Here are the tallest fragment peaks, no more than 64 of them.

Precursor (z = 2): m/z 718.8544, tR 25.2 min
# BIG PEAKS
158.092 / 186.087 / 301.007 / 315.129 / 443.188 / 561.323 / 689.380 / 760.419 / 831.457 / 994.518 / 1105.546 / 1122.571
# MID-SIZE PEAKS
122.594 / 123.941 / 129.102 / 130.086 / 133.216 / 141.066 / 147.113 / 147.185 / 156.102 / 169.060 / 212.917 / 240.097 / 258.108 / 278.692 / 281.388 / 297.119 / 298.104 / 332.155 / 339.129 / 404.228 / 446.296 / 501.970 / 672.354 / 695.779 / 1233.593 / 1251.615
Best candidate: NAEQYAAQDK(+72.02)VK
Reliability: probable
Alternatives: none
PTMs: lactylation on K10
Explained intensity: 80%
Bond coverage: 9 of 11
Order not fixed by the main ion series: N1-A2, K10-V11
What each peak is: y1-H2O = 129.102 | y1-NH3 = 130.086 | y1 = 147.113 | a2 = 158.092 | b2-NH3 = 169.060 | b2 = 186.087 | internal EQ-H2O = 240.097 | internal EQ = 258.108 | b3-H2O = 297.119 | b3-NH3 = 298.104 | b3 = 315.129 | b4 = 443.188 | y3 = 446.296 | y4 = 561.323 | y5-NH3 = 672.354 | y5 = 689.380 | y6 = 760.419 | y7 = 831.457 | y8 = 994.518 | y9-NH3 = 1105.546 | y9 = 1122.571 | y10 = 1251.615

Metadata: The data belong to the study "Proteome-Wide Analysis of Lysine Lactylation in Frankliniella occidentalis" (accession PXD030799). Species: Frankliniella sp. BIOUG14947-G11. Sample details: material: whole insect; extract: anti-lactyllysine immunoaffinity enrichment. Enzyme used for proteolysis: trypsin. Instrument used: Q Exactive HF. Fragmentation used: HCD.